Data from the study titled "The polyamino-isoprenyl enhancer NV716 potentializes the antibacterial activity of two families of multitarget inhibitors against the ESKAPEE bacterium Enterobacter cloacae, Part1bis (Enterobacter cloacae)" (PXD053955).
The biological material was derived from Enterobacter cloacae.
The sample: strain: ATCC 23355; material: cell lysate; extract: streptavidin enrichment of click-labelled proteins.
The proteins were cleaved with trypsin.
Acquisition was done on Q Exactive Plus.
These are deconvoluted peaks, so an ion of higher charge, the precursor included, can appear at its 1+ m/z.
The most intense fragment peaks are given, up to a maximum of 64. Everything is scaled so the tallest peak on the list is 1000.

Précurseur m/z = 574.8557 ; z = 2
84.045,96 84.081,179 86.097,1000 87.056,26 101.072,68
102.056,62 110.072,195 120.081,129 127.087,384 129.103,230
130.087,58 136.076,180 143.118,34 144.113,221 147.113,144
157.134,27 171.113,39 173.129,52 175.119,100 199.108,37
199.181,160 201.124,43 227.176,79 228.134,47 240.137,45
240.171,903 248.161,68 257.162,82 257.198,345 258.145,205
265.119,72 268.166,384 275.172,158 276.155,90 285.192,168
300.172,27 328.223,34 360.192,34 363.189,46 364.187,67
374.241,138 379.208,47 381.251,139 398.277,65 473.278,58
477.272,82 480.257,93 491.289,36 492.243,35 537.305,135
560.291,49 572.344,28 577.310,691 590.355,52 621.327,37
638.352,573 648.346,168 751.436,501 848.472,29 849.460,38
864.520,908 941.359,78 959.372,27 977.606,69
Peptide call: K[+43.0058]ILITYVQK
Match confidence: 90%
PTMs: carbamylation on K1
Chemical formula: C54H93N13O14
Theoretical neutral mass: 1147.6965 Da
Precursor mass error: +0.3 ppm
Intensity explained: 64%
Neutral mass: 1147.697 Da
Residues whose order the peaks leave open: none
What each peak is: 147.113 is y_1 +K, 275.172 is y_2 +Q, 374.241 is y_3 +V, 537.305 is y_4 +Y, 638.352 is y_5 +T, 751.436 is y_6 +I, 864.520 is y_7 +L, 977.606 is y_8 +I, 285.192 is b_2 +K[+43.0058]I, 398.277 is b_3 +L, 129.103 is y_1-H2O, 130.087 is y_1-NH3, 257.162 is y_2-H2O, 258.145 is y_2-NH3, 621.327 is y_5-NH3, 268.166 is b_2-NH3, 381.251 is b_3-NH3, 144.113 is a_1, 257.198 is a_2, 199.181 is internal IL-CO, 227.176 is internal IL, 228.134 is internal VQ, 265.119 is internal TY, 328.223 is internal LIT, 364.187 is internal TYV, 477.272 is internal ITYV, 491.289 is internal LITY, 492.243 is internal TYVQ, 84.045 is imm Q-NH3, 84.081 is imm K-NH3, 86.097 is imm L/I, 101.072 is imm Q, 136.076 is imm Y